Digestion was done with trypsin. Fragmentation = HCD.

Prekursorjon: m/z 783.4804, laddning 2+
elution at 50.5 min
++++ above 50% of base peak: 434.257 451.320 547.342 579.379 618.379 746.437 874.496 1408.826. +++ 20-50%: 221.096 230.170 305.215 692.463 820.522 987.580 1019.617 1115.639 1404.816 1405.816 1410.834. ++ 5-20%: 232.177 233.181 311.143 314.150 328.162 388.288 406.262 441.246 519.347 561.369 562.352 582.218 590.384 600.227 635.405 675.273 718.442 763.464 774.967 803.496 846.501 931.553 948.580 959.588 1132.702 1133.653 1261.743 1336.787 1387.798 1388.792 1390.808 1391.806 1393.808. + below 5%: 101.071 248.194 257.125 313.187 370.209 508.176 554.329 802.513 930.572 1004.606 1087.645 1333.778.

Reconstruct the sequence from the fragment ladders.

A precursor at m/z 783.4804 with charge 2+ means a neutral mass of 1564.946 Da.

y-ion ladder, read starting at the C-terminus, from H2O plus a proton (19.018):
y1 451.320: +432.302 = K(+304.21)
y2 579.379: +128.059 = Q
y3 692.463: +113.084 = L/I
y4 820.522: +128.059 = Q
y5 948.580: +128.058 = Q
y6 1019.617: +71.037 = A
y7 1132.702: +113.085 = L/I
Spacing between the final y ion and MH+: 433.25 = E with the terminal +304.21

Reading the b ions from the N-terminus, with a proton (1.007) as the start:
b1 434.257: +433.250 = E with the terminal +304.21
b2 547.342: +113.085 = L/I
b3 618.379: +71.037 = A
b4 746.437: +128.058 = Q
b5 874.496: +128.059 = Q
b6 987.580: +113.084 = L/I
b7 1115.639: +128.059 = Q
Spacing between the final b ion and MH+ minus water: 432.30 = K(+304.21)

matched_peptide = (tmtpro)-ELAQQIQK(tmtpro); calculated_mass = 1564.943 Da. Note that the steps do not separate L from I.

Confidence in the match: confident, 99%
Peaks accounted for: 451.320 [y1 +K(tmtpro)]; 579.379 [y2 +Q]; 692.463 [y3 +I]; 820.522 [y4 +Q]; 948.580 [y5 +Q]; 1019.617 [y6 +A]; 1132.702 [y7 +L]; 434.257 [b1 +(tmtpro)-E]; 547.342 [b2 +L]; 618.379 [b3 +A]; 746.437 [b4 +Q]; 874.496 [b5 +Q]; 987.580 [b6 +I]; 1115.639 [b7 +Q]; 561.369 [y2-H2O]; 562.352 [y2-NH3]; 802.513 [y4-H2O]; 803.496 [y4-NH3]; 931.553 [y5-NH3]; 406.262 [a1]; 519.347 [a2]; 590.384 [a3]; 718.442 [a4]; 846.501 [a5]; 959.588 [a6]; 1087.645 [a7]; 774.967 [parent-NH3²⁺]; 257.125 [internal QQ]; 313.187 [internal LAQ]; 328.162 [internal AQQ]; 370.209 [internal QQI]; 441.246 [internal LAQQ]; 101.071 [imm. Q]; 305.215 [whole tag]